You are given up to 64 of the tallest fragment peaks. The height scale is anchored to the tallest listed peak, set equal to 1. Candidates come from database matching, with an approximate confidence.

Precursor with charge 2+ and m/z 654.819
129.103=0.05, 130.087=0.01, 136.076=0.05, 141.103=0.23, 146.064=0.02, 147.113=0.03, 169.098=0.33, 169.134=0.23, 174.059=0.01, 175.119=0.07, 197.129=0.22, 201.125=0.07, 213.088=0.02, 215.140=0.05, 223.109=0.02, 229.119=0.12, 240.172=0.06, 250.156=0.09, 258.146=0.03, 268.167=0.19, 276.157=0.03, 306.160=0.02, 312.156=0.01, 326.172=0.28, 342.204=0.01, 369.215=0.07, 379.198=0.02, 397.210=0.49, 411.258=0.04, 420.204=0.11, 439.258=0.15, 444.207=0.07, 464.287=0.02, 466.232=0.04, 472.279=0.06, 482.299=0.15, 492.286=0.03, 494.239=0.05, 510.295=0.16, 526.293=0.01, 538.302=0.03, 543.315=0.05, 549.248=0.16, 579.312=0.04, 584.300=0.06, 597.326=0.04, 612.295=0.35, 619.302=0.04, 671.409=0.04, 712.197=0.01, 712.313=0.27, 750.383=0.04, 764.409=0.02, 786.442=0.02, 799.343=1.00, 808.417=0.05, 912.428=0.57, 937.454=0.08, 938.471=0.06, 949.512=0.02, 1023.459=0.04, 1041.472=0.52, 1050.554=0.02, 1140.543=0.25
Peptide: APVEISYENMR
Confidence in the match: high, 99%
Elemental formula: C56H89N15O19S
Calculated monoisotopic mass: 1307.6180 Da
Explained intensity: 81%
Source protein: Protein tyrosine phosphatase type IVA 2 (PTP4A2, Q12974)
Location: 5-15
Species: Homo sapiens
Precursor neutral mass: 1307.623 Da
Residues whose order the peaks leave open: none
Ion assignments: {"136.076": "imm. Y", "141.103": "a2", "169.098": "b2", "169.134": "PV-CO internal", "175.119": "y1", "197.129": "PV internal", "201.125": "IS internal", "229.119": "VE internal", "240.172": "a3", "250.156": "b3-H2O", "268.167": "b3", "306.160": "y2", "326.172": "PVE internal", "342.204": "VEI internal", "369.215": "a4", "379.198": "b4-H2O", "397.210": "b4", "420.204": "y3", "439.258": "PVEI internal", "482.299": "a5", "492.286": "b5-H2O", "510.295": "b5", "526.293": "PVEIS internal", "549.248": "y4", "579.312": "b6-H2O", "597.326": "b6", "619.302": "y10++", "712.313": "y5", "799.343": "y6", "912.428": "y7", "1023.459": "y8-H2O", "1041.472": "y8", "1140.543": "y9"}

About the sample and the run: Source organism: Homo sapiens. MS2 fragmentation method: HCD.